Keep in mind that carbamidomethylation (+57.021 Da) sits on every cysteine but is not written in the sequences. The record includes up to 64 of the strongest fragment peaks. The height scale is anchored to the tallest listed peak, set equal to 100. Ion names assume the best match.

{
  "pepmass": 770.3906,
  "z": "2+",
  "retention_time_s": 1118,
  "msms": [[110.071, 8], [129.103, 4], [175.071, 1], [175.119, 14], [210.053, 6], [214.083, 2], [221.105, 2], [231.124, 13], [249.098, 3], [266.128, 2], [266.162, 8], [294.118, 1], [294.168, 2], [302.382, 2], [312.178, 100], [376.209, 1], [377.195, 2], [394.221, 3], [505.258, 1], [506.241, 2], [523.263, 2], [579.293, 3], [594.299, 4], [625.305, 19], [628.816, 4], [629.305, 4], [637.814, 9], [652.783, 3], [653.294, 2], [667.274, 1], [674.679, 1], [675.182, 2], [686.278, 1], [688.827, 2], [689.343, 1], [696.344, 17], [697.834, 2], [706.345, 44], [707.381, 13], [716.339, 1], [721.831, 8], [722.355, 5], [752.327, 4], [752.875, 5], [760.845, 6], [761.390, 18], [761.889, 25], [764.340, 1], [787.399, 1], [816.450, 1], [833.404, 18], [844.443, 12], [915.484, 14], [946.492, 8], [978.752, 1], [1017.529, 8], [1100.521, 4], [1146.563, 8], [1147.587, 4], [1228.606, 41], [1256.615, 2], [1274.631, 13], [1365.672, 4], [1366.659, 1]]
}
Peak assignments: 110.071 [imm. H]; 175.119 [y1]; 266.162 [b2]; 294.168 [y2-H2O]; 312.178 [y2]; 376.209 [b3-H2O]; 377.195 [b3-NH3]; 394.221 [b3]; 505.258 [b4-H2O]; 506.241 [b4-NH3]; 523.263 [b4]; 594.299 [b5]; 625.305 [y5]; 628.816 [y11-H2O²⁺]; 629.305 [y11-NH3²⁺]; 637.814 [y11²⁺]; 696.344 [y6]; 697.834 [y12-NH3²⁺]; 706.345 [y12²⁺]; 707.381 [b6]; 761.390 [p-H2O²⁺]; 761.889 [p-NH3²⁺]; 816.450 [a7]; 833.404 [y7]; 844.443 [b7]; 915.484 [b8]; 946.492 [y8]; 1017.529 [y9]; 1146.563 [y10]; 1228.606 [b11]; 1256.615 [y11-H2O]; 1274.631 [y11]; 1365.672 [b12]
First choice: KHQEALHAPTDHR (confidence 0.99)
Modified residues: none | Chemical formula: C65H102N24O20 | Mass error: -2.3 ppm | Matched intensity: 82% | Bond coverage: 10 of 12 | Protein: Serine/threonine-protein kinase MRCK gamma (CDC42BPG, Q6DT37) | Species: Homo sapiens

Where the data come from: The origin of the sample is Homo sapiens. Recorded for this sample: material: cultured breast cancer cells. The enzyme used for digestion was trypsin. Fragmentation was carried out by HCD.